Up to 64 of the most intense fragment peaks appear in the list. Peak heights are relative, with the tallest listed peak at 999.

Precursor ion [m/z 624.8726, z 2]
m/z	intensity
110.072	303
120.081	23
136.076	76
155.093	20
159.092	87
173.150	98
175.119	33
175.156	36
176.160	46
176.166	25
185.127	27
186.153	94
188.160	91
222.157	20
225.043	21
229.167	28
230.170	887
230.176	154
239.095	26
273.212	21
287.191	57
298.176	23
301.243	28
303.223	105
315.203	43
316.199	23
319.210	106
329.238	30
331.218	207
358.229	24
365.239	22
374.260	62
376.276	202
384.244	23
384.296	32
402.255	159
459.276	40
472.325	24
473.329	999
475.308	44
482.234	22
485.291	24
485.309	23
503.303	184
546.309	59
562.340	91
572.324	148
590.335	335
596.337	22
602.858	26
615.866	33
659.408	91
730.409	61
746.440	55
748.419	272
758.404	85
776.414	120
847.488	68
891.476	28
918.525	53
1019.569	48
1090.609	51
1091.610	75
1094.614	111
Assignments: 376.28 [y1] | 473.33 [y2] | 659.41 [y3] | 746.44 [y4] | 847.49 [y5] | 918.53 [y6] | 331.22 [b1] | 402.26 [b2] | 503.30 [b3] | 590.34 [b4] | 776.41 [b5] | 384.24 [b2-H2O] | 485.29 [b3-H2O] | 572.32 [b4-H2O] | 758.40 [b5-H2O] | 303.22 [a1] | 374.26 [a2] | 475.31 [a3] | 562.34 [a4] | 748.42 [a5] | 615.87 [prec-H2O++] | 159.09 [imm W] | 230.17 [tag ion]
Assignment: [+229.1629]-TATSWPK[+229.1629]
P(correct): 0.99
Modified residues: a TMT 6/10/11-plex tag on the N-terminus and a TMT 6/10/11-plex tag on K7
Formula: C52[13C]8H95N11[15N]2O15
Theoretical neutral mass: 1247.7280 Da
Error: +2.1 ppm
Share of listed intensity explained: 67%
Order taken from the database: none

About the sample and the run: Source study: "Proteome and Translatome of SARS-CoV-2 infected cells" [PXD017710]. Sample from Homo sapiens. Sample details: run type: fraction series; material: cells; fraction: 7. Enzyme: trypsin. Note that the data were acquired on Q Exactive HF with HCD fragmentation.